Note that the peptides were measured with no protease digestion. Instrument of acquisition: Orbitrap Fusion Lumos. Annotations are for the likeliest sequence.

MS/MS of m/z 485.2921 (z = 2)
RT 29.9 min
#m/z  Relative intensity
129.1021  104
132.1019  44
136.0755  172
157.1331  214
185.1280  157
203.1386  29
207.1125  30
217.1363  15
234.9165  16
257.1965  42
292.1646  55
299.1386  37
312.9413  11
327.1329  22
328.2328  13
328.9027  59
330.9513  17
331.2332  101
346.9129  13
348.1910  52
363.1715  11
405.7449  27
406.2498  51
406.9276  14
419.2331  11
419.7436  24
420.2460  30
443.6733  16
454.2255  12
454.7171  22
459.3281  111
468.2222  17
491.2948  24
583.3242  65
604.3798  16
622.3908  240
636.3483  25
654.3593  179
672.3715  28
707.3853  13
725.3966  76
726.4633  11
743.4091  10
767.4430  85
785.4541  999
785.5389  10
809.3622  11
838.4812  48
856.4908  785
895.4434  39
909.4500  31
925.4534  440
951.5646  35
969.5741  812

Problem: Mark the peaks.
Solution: 132.1019 [y1 +L] | 203.1386 [y2 +A] | 331.2332 [y3 +K] | 459.3281 [y4 +K] | 622.3908 [y5 +Y] | 785.4541 [y6 +Y] | 856.4908 [y7 +A] | 185.1280 [b2 +LA] | 348.1910 [b3 +Y] | 767.4430 [b6 +YKK] | 838.4812 [b7 +A] | 419.7436 [b7^2] | 157.1331 [a2] | 969.5741 [parent] | 257.1965 [internal KK] | 292.1646 [internal YK] | 299.1386 [internal YY-CO] | 327.1329 [internal YY] | 328.2328 [internal KKA] | 491.2948 [internal YKKA] | 583.3242 [internal YYKK] | 136.0755 [imm(Y)]

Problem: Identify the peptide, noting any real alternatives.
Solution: {"LAYYKKAL": 0.99}

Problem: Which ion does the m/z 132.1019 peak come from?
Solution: m/z 132.1019: y1, the last residue (L), charge 1+.

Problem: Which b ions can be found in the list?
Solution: b2, b3, b6 and b7.

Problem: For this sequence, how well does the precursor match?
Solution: The calculated m/z equals 485.2920; accordingly, the error equals +0.1 ppm.

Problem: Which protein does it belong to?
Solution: RNA polymerase-associated protein CTR9 homolog (CTR9, Q6PD62), residues 183 to 190.